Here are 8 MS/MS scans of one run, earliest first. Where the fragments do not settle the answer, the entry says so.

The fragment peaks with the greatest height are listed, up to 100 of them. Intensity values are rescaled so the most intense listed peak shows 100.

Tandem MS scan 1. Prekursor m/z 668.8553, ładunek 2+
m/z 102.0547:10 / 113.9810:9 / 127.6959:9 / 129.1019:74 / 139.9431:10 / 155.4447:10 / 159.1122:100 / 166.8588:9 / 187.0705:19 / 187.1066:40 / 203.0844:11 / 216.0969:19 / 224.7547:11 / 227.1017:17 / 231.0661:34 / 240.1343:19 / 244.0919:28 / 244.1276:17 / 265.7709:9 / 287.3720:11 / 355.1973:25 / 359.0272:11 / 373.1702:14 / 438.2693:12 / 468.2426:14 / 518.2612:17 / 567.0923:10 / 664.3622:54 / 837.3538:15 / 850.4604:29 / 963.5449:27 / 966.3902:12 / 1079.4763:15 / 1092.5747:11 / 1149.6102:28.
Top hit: SVGELSVPEKYK isolated at M+1 (confidence 99%)
Peak labels: 102.0547 -> immonium E | 129.1019 -> y1-H2O | 159.1122 -> a2 | 187.0705 -> internal GE | 187.1066 -> b2 | 227.1017 -> internal PE | 244.1276 -> b3 | 355.1973 -> internal PEK | 373.1702 -> b4 | 438.2693 -> y3 | 468.2426 -> b5-H2O | 518.2612 -> internal PEKY | 664.3622 -> y5 | 850.4604 -> y7 | 963.5449 -> y8 | 1149.6102 -> y10

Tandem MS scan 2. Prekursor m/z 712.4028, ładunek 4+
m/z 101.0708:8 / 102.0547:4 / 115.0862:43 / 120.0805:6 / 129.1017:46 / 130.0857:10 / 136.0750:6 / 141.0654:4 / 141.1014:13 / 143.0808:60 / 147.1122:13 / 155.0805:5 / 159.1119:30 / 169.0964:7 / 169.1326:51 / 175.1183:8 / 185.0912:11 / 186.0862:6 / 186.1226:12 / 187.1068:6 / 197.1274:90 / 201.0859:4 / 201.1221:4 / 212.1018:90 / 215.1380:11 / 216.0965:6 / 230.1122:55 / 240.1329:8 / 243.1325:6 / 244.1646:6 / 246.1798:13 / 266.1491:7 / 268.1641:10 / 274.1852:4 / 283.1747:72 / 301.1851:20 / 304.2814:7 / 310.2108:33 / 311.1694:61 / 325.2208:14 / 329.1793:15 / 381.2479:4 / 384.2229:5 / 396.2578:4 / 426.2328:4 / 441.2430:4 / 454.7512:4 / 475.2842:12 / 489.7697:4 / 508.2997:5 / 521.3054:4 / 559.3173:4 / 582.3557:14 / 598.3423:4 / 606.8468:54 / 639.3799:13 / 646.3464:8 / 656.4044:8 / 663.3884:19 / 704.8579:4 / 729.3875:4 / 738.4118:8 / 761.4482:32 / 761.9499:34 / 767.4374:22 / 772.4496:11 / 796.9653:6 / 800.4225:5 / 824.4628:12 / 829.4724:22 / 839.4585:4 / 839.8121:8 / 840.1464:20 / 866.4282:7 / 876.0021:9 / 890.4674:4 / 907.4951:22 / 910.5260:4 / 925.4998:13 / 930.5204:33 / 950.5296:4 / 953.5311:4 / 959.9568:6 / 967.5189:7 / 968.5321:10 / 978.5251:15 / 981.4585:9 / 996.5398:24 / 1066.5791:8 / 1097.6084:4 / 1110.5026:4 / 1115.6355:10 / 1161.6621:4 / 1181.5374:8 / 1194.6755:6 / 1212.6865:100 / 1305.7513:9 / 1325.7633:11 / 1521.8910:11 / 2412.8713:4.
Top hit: AASVPVKGSLGQGTAPVLPGKTGPTVTQVK isolated at M+1 (confidence 85%)
Peak labels: 101.0708 -> immonium Q | 115.0862 -> a2 | 129.1017 -> y1-H2O | 130.0857 -> y1-NH3 | 141.1014 -> internal AP-CO | 143.0808 -> b2 | 147.1122 -> y1 | 155.0805 -> internal PG | 159.1119 -> internal SV-CO | 169.0964 -> internal AP | 169.1326 -> internal VP-CO | 186.0862 -> internal GQ | 186.1226 -> internal KG | 187.1068 -> internal SV | 197.1274 -> internal VP | 201.1221 -> internal SL | 212.1018 -> b3-H2O | 230.1122 -> b3 | 246.1798 -> y2 | 268.1641 -> internal APV | 283.1747 -> internal PGK | 301.1851 -> a4 | 310.2108 -> internal PVL | 311.1694 -> b4-H2O | 325.2208 -> internal PVK | 329.1793 -> b4 | 381.2479 -> internal APVL | 384.2229 -> internal PGKT | 396.2578 -> internal LPGK | 426.2328 -> b5 | 441.2430 -> internal PGKTG | 475.2842 -> y4 | 582.3557 -> internal PVKGSL | 606.8468 -> y12 2+ | 663.3884 -> y13 2+ | 761.4482 -> y15 2+ | 761.9499 -> y15 2+ M+1 | 772.4496 -> y7 | 796.9653 -> y16 2+ | 829.4724 -> y8 | 839.8121 -> y26 3+ | 840.1464 -> y26 3+ M+1 | 876.0021 -> y18 2+ | 910.5260 -> b10 | 930.5204 -> y9 | 950.5296 -> b11-NH3 | 968.5321 -> y20 2+ | 1115.6355 -> y11 | 1194.6755 -> y12-H2O | 1212.6865 -> y12 | 1325.7633 -> y13 | 1521.8910 -> y15

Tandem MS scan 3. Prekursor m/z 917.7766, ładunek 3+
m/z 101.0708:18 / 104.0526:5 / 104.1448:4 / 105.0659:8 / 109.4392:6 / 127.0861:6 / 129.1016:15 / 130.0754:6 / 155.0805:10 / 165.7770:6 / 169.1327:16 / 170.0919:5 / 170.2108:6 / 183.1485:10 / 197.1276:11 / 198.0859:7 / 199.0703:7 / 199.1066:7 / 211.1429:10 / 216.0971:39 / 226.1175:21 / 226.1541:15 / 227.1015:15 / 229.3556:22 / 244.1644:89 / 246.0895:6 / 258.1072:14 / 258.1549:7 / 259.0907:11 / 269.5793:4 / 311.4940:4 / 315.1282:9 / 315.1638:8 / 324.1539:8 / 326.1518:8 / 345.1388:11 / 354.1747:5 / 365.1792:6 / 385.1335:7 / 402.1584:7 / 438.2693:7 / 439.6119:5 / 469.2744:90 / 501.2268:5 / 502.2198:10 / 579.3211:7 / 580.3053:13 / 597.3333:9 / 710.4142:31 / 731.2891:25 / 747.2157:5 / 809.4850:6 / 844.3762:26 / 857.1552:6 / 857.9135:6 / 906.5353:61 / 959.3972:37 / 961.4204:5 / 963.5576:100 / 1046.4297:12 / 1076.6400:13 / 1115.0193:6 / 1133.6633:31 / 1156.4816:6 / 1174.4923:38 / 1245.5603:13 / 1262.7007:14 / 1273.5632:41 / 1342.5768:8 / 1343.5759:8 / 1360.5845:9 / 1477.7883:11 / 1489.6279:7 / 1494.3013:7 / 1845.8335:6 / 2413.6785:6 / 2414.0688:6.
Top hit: TREDNDLDSQVSQEGLGPVLQPQPK isolated at M+1 (confidence 70%); alternatively TREDNDLDSQVSQ(deam)EGLGPVLQPQPK (confidence 15%)
Peak labels for the first candidate: 101.0708 -> immonium Q | 127.0861 -> internal GP-CO | 129.1016 -> y1-H2O | 155.0805 -> internal GP | 169.1327 -> internal PV-CO | 197.1276 -> internal PV | 198.0859 -> internal SQ-H2O | 216.0971 -> internal SQ | 226.1175 -> internal QP | 226.1541 -> y2-H2O | 244.1644 -> y2 | 258.1072 -> internal QE | 258.1549 -> b2 | 315.1282 -> internal QEG | 315.1638 -> internal SQV | 345.1388 -> internal SQE | 354.1747 -> internal QPQ | 402.1584 -> internal SQEG | 438.2693 -> internal PVLQ | 469.2744 -> y4 | 502.2198 -> b4 | 580.3053 -> y5-NH3 | 597.3333 -> y5 | 710.4142 -> y6 | 731.2891 -> b6 | 809.4850 -> y7 | 844.3762 -> b7 | 906.5353 -> y8 | 959.3972 -> b8 | 963.5576 -> y9 | 1046.4297 -> b9 | 1076.6400 -> y10 | 1133.6633 -> y11 | 1156.4816 -> b10-H2O | 1174.4923 -> b10 | 1245.5603 -> a11 | 1262.7007 -> y12 | 1273.5632 -> b11 | 1342.5768 -> b12-H2O | 1343.5759 -> b12-NH3 | 1360.5845 -> b12 | 1477.7883 -> y14

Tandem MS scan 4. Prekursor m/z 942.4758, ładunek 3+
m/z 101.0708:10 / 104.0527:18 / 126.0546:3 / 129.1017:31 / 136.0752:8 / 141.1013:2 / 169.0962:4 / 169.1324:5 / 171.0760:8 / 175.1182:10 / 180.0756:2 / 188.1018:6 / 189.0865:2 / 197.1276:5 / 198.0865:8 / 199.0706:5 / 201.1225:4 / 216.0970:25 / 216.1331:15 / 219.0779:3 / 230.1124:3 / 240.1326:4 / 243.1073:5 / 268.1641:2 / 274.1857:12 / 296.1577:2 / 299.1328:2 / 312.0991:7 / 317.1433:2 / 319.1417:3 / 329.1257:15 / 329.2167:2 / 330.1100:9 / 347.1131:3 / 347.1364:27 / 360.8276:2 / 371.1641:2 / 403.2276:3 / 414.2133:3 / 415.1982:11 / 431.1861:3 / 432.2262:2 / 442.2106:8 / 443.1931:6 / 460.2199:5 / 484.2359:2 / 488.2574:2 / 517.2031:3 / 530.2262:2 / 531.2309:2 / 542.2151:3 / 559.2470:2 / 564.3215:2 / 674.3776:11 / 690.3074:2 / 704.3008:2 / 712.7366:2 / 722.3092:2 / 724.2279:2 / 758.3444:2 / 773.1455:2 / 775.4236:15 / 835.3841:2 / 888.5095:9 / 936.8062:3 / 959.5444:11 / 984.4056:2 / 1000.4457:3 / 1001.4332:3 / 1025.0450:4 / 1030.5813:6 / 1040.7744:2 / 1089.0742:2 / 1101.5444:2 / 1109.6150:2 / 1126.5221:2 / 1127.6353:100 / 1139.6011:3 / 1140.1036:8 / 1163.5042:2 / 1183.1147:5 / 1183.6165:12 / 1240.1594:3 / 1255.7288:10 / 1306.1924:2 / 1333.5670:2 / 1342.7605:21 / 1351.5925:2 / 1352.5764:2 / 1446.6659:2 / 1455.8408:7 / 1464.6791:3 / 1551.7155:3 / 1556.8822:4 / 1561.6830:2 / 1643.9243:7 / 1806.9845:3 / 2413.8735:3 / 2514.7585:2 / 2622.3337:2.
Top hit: QSMISTQNQYSTLSKPAALTGTLEVR isolated at M+1 (confidence 90%)
Peak labels: 101.0708 -> a1 | 104.0527 -> immonium M | 136.0752 -> immonium Y | 141.1013 -> internal PA-CO | 169.0962 -> internal PA | 171.0760 -> internal ST-H2O | 175.1182 -> y1 | 188.1018 -> a2 | 189.0865 -> internal ST | 198.0865 -> b2-H2O | 199.0706 -> b2-NH3 | 201.1225 -> internal IS | 216.0970 -> b2 | 216.1331 -> internal SK | 219.0779 -> internal SM | 230.1124 -> internal TQ | 240.1326 -> internal PAA | 243.1073 -> internal QN | 274.1857 -> y2 | 299.1328 -> internal STQ-H2O | 317.1433 -> internal STQ | 319.1417 -> a3 | 329.1257 -> b3-H2O | 329.2167 -> internal LSK | 330.1100 -> b3-NH3 | 347.1364 -> b3 | 371.1641 -> internal QNQ | 403.2276 -> y3 | 431.1861 -> internal STQN | 432.2262 -> a4 | 442.2106 -> b4-H2O | 443.1931 -> b4-NH3 | 460.2199 -> b4 | 530.2262 -> b5-NH3 | 531.2309 -> b5-NH3 M+1 | 564.3215 -> y11 2+ | 674.3776 -> y6 | 758.3444 -> b7-H2O | 775.4236 -> y7 | 888.5095 -> y8 | 959.5444 -> y9 | 1000.4457 -> b9-H2O | 1001.4332 -> b9-NH3 | 1025.0450 -> y19 2+ | 1030.5813 -> y10 | 1089.0742 -> y20 2+ | 1109.6150 -> y11-H2O | 1127.6353 -> y11 | 1139.6011 -> y21 2+ | 1140.1036 -> y21 2+ M+1 | 1163.5042 -> b10-H2O | 1183.1147 -> y22 2+ | 1183.6165 -> y22 2+ M+1 | 1255.7288 -> y12 | 1342.7605 -> y13 | 1351.5925 -> b12-H2O | 1352.5764 -> b12-NH3 | 1455.8408 -> y14 | 1464.6791 -> b13-H2O | 1556.8822 -> y15 | 1643.9243 -> y16 | 1806.9845 -> y17

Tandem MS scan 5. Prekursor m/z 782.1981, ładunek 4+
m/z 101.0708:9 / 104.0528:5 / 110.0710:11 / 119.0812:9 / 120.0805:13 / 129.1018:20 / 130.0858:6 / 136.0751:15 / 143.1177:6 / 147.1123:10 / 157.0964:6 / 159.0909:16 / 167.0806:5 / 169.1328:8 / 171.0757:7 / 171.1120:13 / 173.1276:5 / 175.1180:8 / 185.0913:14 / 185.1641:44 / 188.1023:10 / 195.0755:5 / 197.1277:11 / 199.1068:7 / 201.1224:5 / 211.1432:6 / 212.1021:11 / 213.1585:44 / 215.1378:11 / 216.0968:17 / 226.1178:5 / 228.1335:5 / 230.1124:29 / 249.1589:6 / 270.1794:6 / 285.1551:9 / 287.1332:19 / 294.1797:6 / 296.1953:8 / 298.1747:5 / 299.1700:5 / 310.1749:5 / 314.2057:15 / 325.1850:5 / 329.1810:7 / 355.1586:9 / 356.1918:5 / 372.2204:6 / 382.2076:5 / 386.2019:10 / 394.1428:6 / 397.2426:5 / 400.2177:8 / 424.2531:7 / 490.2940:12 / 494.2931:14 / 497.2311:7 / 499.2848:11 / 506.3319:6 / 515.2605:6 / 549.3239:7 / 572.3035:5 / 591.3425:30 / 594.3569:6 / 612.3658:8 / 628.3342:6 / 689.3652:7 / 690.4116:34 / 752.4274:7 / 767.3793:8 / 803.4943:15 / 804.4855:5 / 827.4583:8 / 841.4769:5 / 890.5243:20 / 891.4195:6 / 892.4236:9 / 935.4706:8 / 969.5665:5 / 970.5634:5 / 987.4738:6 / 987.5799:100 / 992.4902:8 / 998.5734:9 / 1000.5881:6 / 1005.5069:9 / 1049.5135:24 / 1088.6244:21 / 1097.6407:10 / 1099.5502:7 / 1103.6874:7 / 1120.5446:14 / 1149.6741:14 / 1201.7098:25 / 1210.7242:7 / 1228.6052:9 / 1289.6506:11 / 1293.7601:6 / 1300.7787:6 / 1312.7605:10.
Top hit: VLTQGINTPPVLVHNQLVLTPSIVTTNKK isolated at M+1 (confidence 65%); alternatively VLTQGIN(deam)TPPVLVHNQLVLTPSIVTTNKK (confidence 10%); alternatively VLTQGINTPPVLVHN(deam)QLVLTPSIVTTNKK (confidence 5%); alternatively VLTQGINTPPVLVHNQ(deam)LVLTPSIVTTNKK (confidence 5%)
Peak labels for the first candidate: 101.0708 -> immonium Q | 110.0710 -> immonium H | 129.1018 -> y1-H2O | 130.0858 -> y1-NH3 | 143.1177 -> internal GI-CO | 147.1123 -> y1 | 157.0964 -> internal PS-CO | 167.0806 -> internal PS-H2O | 169.1328 -> internal PV-CO | 171.1120 -> internal GI | 173.1276 -> internal SI-CO | 185.0913 -> internal PS | 185.1641 -> a2 | 188.1023 -> internal NT-CO | 197.1277 -> internal PV | 199.1068 -> internal TP | 201.1224 -> internal SI | 212.1021 -> internal TQ-H2O | 213.1585 -> b2 | 215.1378 -> internal LT | 216.0968 -> internal NT | 228.1335 -> internal IN | 230.1124 -> internal TQ | 285.1551 -> internal GIN | 287.1332 -> internal TQG | 294.1797 -> internal PPV | 296.1953 -> b3-H2O | 298.1747 -> internal PSI | 299.1700 -> internal QGI | 314.2057 -> b3 | 329.1810 -> internal INT | 356.1918 -> internal NQL | 372.2204 -> y3-NH3 | 386.2019 -> internal GINT | 397.2426 -> internal PSIV | 400.2177 -> internal LTQG | 424.2531 -> b4-H2O | 490.2940 -> y4 | 494.2931 -> y9 2+ | 499.2848 -> b5 | 506.3319 -> internal PPVLV | 591.3425 -> y5 | 594.3569 -> b6-H2O | 612.3658 -> b6 | 690.4116 -> y6 | 803.4943 -> y7 | 804.4855 -> y7 M+1 | 827.4583 -> b8 | 890.5243 -> y8 | 969.5665 -> y9-H2O | 970.5634 -> y9-H2O M+1 | 987.5799 -> y9 | 1088.6244 -> y10 | 1149.6741 -> y21 2+ | 1201.7098 -> y11 | 1300.7787 -> y12

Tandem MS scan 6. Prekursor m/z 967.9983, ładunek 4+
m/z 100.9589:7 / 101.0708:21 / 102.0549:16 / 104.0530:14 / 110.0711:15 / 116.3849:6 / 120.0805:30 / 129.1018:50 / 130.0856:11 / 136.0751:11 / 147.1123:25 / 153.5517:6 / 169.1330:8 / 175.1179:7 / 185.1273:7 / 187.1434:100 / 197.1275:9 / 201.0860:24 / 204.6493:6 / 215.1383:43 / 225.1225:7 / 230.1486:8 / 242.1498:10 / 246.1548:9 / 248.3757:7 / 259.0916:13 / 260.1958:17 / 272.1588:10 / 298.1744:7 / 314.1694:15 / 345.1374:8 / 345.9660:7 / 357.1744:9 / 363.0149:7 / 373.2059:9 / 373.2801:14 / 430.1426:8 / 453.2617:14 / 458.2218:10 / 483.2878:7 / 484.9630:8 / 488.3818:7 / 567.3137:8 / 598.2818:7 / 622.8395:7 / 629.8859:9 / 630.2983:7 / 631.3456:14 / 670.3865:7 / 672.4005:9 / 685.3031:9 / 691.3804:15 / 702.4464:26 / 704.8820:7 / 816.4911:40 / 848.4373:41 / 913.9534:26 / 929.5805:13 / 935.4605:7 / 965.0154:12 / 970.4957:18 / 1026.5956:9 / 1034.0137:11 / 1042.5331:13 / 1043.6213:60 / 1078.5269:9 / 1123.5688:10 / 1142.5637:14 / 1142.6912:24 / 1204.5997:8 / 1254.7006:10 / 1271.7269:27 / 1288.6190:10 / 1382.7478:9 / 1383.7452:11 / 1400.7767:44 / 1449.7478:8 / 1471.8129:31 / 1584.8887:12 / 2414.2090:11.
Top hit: TIGTKPVAHIDQFTADMLGSAELAEEVNLNGSGKLLK isolated at M+1 (confidence 90%)
Peak labels: 101.0708 -> immonium Q | 102.0549 -> immonium E | 104.0530 -> immonium M | 110.0711 -> immonium H | 120.0805 -> immonium F | 129.1018 -> y1-H2O | 130.0856 -> y1-NH3 | 147.1123 -> y1 | 185.1273 -> internal LA | 187.1434 -> y3 2+ | 197.1275 -> b2-H2O | 201.0860 -> internal AE | 215.1383 -> b2 | 230.1486 -> internal TK | 242.1498 -> b5-H2O 2+ | 259.0916 -> internal EE | 260.1958 -> y2 | 272.1588 -> b3 | 314.1694 -> internal AEL | 345.1374 -> internal GSAE | 357.1744 -> internal IDQ | 373.2059 -> b4 | 373.2801 -> y3 | 453.2617 -> b9 2+ | 483.2878 -> b5-H2O | 567.3137 -> b11 2+ | 622.8395 -> b12-NH3 2+ | 631.3456 -> b12 2+ | 702.4464 -> y7 | 704.8820 -> b13 2+ | 816.4911 -> y8 | 848.4373 -> b16 2+ | 913.9534 -> b17 2+ | 929.5805 -> y9 | 965.0154 -> y19 2+ | 970.4957 -> b18 2+ | 1026.5956 -> y10-NH3 | 1034.0137 -> b20-NH3 2+ | 1042.5331 -> b20 2+ | 1043.6213 -> y10 | 1142.5637 -> b22 2+ | 1142.6912 -> y11 | 1254.7006 -> y12-NH3 | 1271.7269 -> y12 | 1382.7478 -> y13-H2O | 1383.7452 -> y13-NH3 | 1400.7767 -> y13 | 1471.8129 -> y14 | 1584.8887 -> y15

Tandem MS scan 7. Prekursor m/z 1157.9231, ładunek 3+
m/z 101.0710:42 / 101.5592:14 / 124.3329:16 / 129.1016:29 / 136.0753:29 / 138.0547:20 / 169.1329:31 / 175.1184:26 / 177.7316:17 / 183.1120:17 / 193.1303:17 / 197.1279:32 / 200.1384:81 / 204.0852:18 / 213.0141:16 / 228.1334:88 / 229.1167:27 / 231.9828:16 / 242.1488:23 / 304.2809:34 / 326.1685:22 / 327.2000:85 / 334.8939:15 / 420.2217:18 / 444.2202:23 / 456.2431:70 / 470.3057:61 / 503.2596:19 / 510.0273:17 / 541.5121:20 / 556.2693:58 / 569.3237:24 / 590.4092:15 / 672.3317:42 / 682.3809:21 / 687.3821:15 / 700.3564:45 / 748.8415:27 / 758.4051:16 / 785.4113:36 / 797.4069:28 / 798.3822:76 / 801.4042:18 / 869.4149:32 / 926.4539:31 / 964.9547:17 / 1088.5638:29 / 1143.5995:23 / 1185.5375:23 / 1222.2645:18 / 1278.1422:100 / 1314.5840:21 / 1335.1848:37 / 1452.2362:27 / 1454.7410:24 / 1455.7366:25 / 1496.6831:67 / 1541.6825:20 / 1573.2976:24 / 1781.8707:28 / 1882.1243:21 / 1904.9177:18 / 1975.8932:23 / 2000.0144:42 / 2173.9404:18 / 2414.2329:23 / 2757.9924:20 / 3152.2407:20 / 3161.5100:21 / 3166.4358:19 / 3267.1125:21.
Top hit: NLVELSFLPGDTGKPDVLSASLEGQLTKQEER isolated at M+1 (confidence 75%)
Peak labels: 101.0710 -> immonium Q | 175.1184 -> y1 | 200.1384 -> a2 | 228.1334 -> b2 | 327.2000 -> b3 | 456.2431 -> b4 | 556.2693 -> internal PGDTGK | 569.3237 -> b5 | 672.3317 -> y5-NH3 | 700.3564 -> y12-H2O 2+ | 785.4113 -> b7-H2O | 1088.5638 -> y9 | 1143.5995 -> y21 2+ | 1278.1422 -> y24 2+ | 1454.7410 -> b14-NH3 | 1455.7366 -> b14-NH3 M+1 | 2000.0144 -> y18

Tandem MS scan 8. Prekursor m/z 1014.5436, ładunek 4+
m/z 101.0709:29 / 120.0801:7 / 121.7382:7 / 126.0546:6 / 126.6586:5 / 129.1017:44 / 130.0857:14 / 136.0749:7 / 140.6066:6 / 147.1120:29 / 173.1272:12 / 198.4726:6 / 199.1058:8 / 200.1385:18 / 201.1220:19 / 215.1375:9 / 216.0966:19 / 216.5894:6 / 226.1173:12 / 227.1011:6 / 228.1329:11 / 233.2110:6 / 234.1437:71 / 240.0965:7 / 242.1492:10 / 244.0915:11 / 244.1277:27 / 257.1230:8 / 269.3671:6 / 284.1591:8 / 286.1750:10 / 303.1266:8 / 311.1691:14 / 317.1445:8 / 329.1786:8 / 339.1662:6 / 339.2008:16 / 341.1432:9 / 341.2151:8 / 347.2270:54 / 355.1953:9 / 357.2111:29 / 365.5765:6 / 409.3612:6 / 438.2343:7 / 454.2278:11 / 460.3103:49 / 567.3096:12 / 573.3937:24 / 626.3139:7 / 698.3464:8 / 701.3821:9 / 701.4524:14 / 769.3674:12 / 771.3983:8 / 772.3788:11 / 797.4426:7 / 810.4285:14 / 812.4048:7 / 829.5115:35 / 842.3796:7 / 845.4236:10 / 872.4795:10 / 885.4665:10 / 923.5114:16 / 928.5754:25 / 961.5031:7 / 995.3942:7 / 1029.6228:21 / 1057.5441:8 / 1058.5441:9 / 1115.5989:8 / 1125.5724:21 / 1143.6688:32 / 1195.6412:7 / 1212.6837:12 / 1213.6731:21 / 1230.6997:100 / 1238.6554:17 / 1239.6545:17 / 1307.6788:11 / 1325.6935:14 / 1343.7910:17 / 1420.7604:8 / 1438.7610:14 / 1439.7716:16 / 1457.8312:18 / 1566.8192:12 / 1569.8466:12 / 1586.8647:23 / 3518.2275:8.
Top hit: DKLPENLLSDLSLQSLTALTSQVENISNTVQQLLLSK isolated at M+2 (confidence 75%); alternatively DKLPENLLSDLSLQSLTALTSQ(deam)VENISNTVQQLLLSK isolated at M+1 (confidence 20%)
Peak labels for the first candidate: 101.0709 -> immonium Q | 129.1017 -> y1-H2O | 130.0857 -> y1-NH3 | 147.1120 -> y1 | 173.1272 -> internal LS-CO | 200.1385 -> internal NL-CO | 201.1220 -> internal LS | 215.1375 -> internal LT | 216.0966 -> internal QS | 226.1173 -> b2-H2O | 227.1011 -> b2-NH3 | 228.1329 -> internal NL | 234.1437 -> y2 | 242.1492 -> internal LQ | 244.0915 -> internal EN | 244.1277 -> b2 | 257.1230 -> internal QQ | 286.1750 -> internal LTA | 303.1266 -> internal SNT | 311.1691 -> internal SLQ-H2O | 317.1445 -> internal TSQ | 329.1786 -> internal SLQ | 339.2008 -> b3-H2O | 341.1432 -> internal PEN | 341.2151 -> internal NLL | 347.2270 -> y3 | 357.2111 -> b3 | 454.2278 -> internal LPEN | 460.3103 -> y4 | 567.3096 -> internal PENLL | 573.3937 -> y5 | 701.4524 -> y6 | 810.4285 -> b7 | 829.5115 -> y7 | 923.5114 -> b8 | 928.5754 -> y8 | 961.5031 -> b18-NH3 2+ | 1029.6228 -> y9 | 1125.5724 -> b10 | 1143.6688 -> y10 | 1212.6837 -> y11-H2O | 1213.6731 -> y11-NH3 | 1230.6997 -> y11 | 1238.6554 -> b11 | 1239.6545 -> b11 M+1 | 1307.6788 -> b12-H2O | 1325.6935 -> b12 | 1343.7910 -> y12 | 1420.7604 -> b13-H2O | 1438.7610 -> b13 | 1439.7716 -> b13 M+1 | 1457.8312 -> y13 | 1566.8192 -> b14 | 1569.8466 -> y14-NH3 | 1586.8647 -> y14

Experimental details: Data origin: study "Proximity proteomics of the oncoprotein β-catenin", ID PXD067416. Taxon: Homo sapiens. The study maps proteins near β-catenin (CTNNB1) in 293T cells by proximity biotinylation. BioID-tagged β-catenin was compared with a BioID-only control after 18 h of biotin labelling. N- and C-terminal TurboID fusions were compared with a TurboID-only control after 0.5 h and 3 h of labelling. The sample: strain: HEK293T; material: cells, streptavidin pull-down of biotinylated proteins; treatment: biotin; dose: 500 µM biotin; time: 3 h biotin labelling; medium: DMEM with 10% fetal bovine serum. Proteins were cut into peptides with trypsin. Setup: LTQ Orbitrap Velos, HCD.